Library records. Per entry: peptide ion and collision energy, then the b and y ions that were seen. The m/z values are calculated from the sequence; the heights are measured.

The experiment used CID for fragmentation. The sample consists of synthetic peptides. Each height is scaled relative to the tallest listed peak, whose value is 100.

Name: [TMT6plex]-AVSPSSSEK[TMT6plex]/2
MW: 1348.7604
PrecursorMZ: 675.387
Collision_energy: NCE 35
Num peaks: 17
301.207 53 b1
376.276 90 y1
383.711 7 y5²⁺
400.276 63 b2
432.237 10 y6²⁺
475.753 23 y7²⁺
487.308 100 b3
505.318 17 y2
584.361 13 b4
592.350 40 y3
758.425 23 b6
766.414 17 y5
845.457 10 b7
863.467 93 y6
950.499 80 y7
974.499 30 b8
1049.568 37 y8

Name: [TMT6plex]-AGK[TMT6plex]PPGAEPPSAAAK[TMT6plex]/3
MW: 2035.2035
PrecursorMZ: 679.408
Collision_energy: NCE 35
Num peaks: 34
301.207 2 b1
358.229 7 b2
376.276 13 y1
387.240 7 y6²⁺
406.773 3 b4²⁺
435.766 67 y7²⁺
447.313 16 y2
483.810 12 b6²⁺
500.287 1 y8²⁺
518.350 19 y3
519.329 20 b7²⁺
583.850 100 b8²⁺
589.387 13 y4
612.843 1 y11²⁺
632.377 41 b9²⁺
661.369 28 y12²⁺
715.487 23 b3
724.419 8 b11²⁺
759.938 7 b12²⁺
773.472 26 y6
795.456 12 b13²⁺
812.539 1 b4
830.975 8 b14²⁺
839.998 2 y13²⁺
868.509 6 y14²⁺
870.525 76 y7
909.592 1 b5
999.567 5 y8
1037.651 5 b7
1070.604 2 y9
1127.626 2 y10
1166.693 31 b8
1224.679 1 y11
1321.731 5 y12

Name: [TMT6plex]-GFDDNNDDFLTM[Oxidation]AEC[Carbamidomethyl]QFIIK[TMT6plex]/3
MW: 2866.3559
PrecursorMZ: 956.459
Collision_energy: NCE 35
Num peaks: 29
375.260 3 y4²⁺
376.276 43 y1
439.289 1 y5²⁺
489.360 36 y2
602.444 19 y3
664.314 5 b4
692.862 4 y9²⁺
743.386 8 y10²⁺
749.512 18 y4
778.357 3 b5
799.928 9 y11²⁺
873.462 100 y12²⁺
877.571 8 y5
892.400 12 b6
1007.427 4 b7
1037.602 20 y6
1122.454 12 b8
1160.045 3 y17²⁺
1166.644 15 y7
1217.559 1 y18²⁺
1237.681 16 y8
1269.522 11 b9
1382.606 22 b10
1384.717 5 y9
1483.654 8 b11
1485.764 4 y10
1630.689 8 b12
1830.769 4 b14
1990.800 3 b15

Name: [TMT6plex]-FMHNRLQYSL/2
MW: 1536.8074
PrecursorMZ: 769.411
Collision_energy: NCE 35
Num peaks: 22
377.239 10 b1
382.197 1 y3
447.246 1 y7²⁺
458.245 7 b5²⁺
508.279 10 b2
510.256 1 y4
514.787 5 b6²⁺
515.775 8 y8²⁺
578.816 41 b7²⁺
581.295 3 y9²⁺
623.340 2 y5
645.338 18 b3
660.348 32 b8²⁺
703.864 100 b9²⁺
759.381 14 b4
779.441 4 y6
893.484 10 y7
915.482 3 b5
1028.566 3 b6
1030.543 15 y8
1156.625 3 b7
1161.583 15 y9

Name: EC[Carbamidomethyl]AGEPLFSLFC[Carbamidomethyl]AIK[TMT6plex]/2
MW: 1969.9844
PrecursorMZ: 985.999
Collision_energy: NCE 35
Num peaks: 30
361.118 1 b3
376.276 48 y1
418.139 2 b4
489.360 26 y2
547.182 13 b5
560.397 18 y3
607.844 1 y8²⁺
644.234 2 b6
712.912 22 y10²⁺
720.428 37 y4
757.319 12 b7
777.434 4 y11²⁺
805.944 5 y12²⁺
841.463 11 y13²⁺
867.496 44 y5
904.387 23 b8
921.478 7 y14²⁺
980.580 3 y6
1067.612 59 y7
1104.503 9 b10
1214.681 32 y8
1251.571 7 b11
1327.765 4 y9
1411.602 4 b12
1424.817 100 y10
1482.639 6 b13
1553.860 2 y11
1595.723 15 b14
1610.881 5 y12
1681.918 1 y13

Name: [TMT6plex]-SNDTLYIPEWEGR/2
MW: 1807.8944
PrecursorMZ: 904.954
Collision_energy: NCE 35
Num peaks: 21
317.202 5 b1
361.183 1 y3
431.245 8 b2
546.272 100 b3
547.262 62 y4
647.320 17 b4
676.305 2 y5
760.404 34 b5
773.358 91 y6
886.442 22 y7
923.467 73 b6
1036.551 82 b7
1049.505 26 y8
1162.589 12 y9
1262.647 17 b9
1263.637 92 y10
1378.664 4 y11
1448.726 2 b10
1492.707 5 y12
1577.769 6 b11
1634.790 4 b12

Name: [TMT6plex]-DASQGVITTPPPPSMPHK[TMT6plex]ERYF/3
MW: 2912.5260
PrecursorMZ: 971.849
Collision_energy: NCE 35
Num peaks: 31
345.197 2 b1
416.234 1 b2
485.251 2 y3
503.266 2 b3
603.335 4 y7²⁺
614.293 1 y4
631.325 3 b4
668.855 1 y8²⁺
688.346 11 b5
712.371 1 y9²⁺
760.898 3 y10²⁺
787.415 21 b6
809.424 32 y11²⁺
857.950 25 y12²⁺
900.499 14 b7
906.477 100 y13²⁺
957.001 3 y14²⁺
1001.547 6 b8
1007.525 4 y15²⁺
1064.067 7 y16²⁺
1102.594 12 b9
1113.601 1 y17²⁺
1142.111 2 y18²⁺
1205.663 7 y7
1215.149 2 b19²⁺
1249.657 2 y20²⁺
1285.175 3 y21²⁺
1520.788 4 y10
1617.841 7 y11
1714.894 7 y12
1811.946 7 y13

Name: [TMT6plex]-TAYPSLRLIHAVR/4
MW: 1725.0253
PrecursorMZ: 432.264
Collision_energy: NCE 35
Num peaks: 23
175.119 3 y1
241.645 5 y4²⁺
274.187 3 y2
326.550 2 y8³⁺
331.218 3 b1
345.224 21 y3
354.729 1 y6²⁺
387.912 87 y10³⁺
402.255 51 b2
442.266 2 y11³⁺
461.277 17 b10³⁺
482.283 6 y4
484.956 3 b11³⁺
489.322 13 y8²⁺
509.798 2 b7²⁺
517.978 2 b12³⁺
532.838 37 y9²⁺
565.318 32 b3
566.340 16 b8²⁺
581.364 100 y10²⁺
622.882 37 b9²⁺
662.896 2 y11²⁺
691.411 1 b10²⁺

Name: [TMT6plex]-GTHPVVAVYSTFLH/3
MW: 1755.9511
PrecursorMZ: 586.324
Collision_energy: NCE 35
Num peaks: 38
208.618 1 y3²⁺
259.142 2 y4²⁺
263.153 7 b3²⁺
269.161 4 y2
287.192 5 b1
311.679 7 b4²⁺
361.213 72 b5²⁺
384.190 5 y6²⁺
388.239 8 b2
410.748 98 b6²⁺
416.229 13 y3
433.724 3 y7²⁺
446.266 95 b7²⁺
469.243 5 y8²⁺
495.800 81 b8²⁺
517.277 11 y4
518.777 17 y9²⁺
525.298 94 b3
568.311 75 y10²⁺
604.309 22 y5
616.837 38 y11²⁺
620.848 15 b10²⁺
622.351 7 b4
671.372 14 b11²⁺
685.367 24 y12²⁺
721.419 11 b5
735.891 28 y13²⁺
744.906 17 b12²⁺
767.372 59 y6
801.448 100 b13²⁺
820.488 2 b6
866.441 29 y7
891.525 1 b7
937.478 36 y8
990.593 1 b8
1036.546 46 y9
1135.615 2 y10
1232.667 1 y11